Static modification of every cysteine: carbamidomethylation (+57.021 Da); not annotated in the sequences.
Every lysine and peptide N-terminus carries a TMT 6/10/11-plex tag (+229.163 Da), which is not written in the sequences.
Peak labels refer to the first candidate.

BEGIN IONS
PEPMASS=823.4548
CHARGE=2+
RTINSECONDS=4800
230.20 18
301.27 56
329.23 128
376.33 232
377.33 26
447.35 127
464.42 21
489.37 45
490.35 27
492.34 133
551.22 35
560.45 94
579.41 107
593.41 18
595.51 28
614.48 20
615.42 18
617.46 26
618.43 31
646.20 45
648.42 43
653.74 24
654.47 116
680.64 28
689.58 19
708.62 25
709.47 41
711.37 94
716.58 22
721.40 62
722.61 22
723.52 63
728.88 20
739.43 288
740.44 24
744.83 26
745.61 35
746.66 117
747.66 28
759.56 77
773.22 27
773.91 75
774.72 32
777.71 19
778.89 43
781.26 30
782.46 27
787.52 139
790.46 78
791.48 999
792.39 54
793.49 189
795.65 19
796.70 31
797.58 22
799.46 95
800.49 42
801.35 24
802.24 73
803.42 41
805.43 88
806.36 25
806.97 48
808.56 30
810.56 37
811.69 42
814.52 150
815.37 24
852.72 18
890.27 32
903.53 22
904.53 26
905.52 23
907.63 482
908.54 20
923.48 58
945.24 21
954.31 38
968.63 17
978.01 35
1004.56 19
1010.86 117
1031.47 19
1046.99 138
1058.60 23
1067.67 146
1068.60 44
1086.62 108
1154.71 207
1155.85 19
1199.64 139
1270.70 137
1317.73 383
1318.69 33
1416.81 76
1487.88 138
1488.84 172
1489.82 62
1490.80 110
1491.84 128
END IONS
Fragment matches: 376.33 -> y1 +K, 447.35 -> y2 +A, 560.45 -> y3 +I, 723.52 -> y4 +Y, 810.56 -> y5 +S, 907.63 -> y6 +P, 1067.67 -> y7 +C, 1154.71 -> y8 +S, 1317.73 -> y9 +Y, 329.23 -> b1 +V, 492.34 -> b2 +Y, 579.41 -> b3 +S, 739.43 -> b4 +C, 923.48 -> b6 +PS, 1086.62 -> b7 +Y, 1199.64 -> b8 +I, 1270.70 -> b9 +A, 793.49 -> y5-17, 721.40 -> b4-18, 301.27 -> a1, 464.42 -> a2, 711.37 -> a4, 1058.60 -> a7, 814.52 -> prec-18^2, 377.33 -> y1 13C, 740.44 -> b4 13C, 908.54 -> y6 13C, 1155.85 -> y8 13C, 1318.69 -> y9 13C
Potential peptides:
1. VYSCPSYIAK [high]
PTMs: only the fixed ones
Formula: C70[13C]8H122N14[15N]2O20S
Precursor mass error: -0.0 ppm
Matched intensity: 45%
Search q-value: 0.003
Protein match: HEAT repeat-containing protein 1 (HEATR1, Q9H583)
Residues: 1007-1016
Stretches of unproven order: none

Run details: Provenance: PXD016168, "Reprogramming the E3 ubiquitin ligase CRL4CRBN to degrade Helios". Origin (species): Homo sapiens. The sample: run type: fraction series; strain: Jurkat; material: cells; health: T-cell acute lymphoblastic leukemia cell line; time: 4 hours; tmt channels: vehicle (DMSO) x3, ALV1 1 µM, ALV2 1 µM; fraction: 10. Protease: trypsin. Note that the data were acquired on Orbitrap Fusion Lumos with CID fragmentation. Fragment m/z values are accurate only to about 0.5.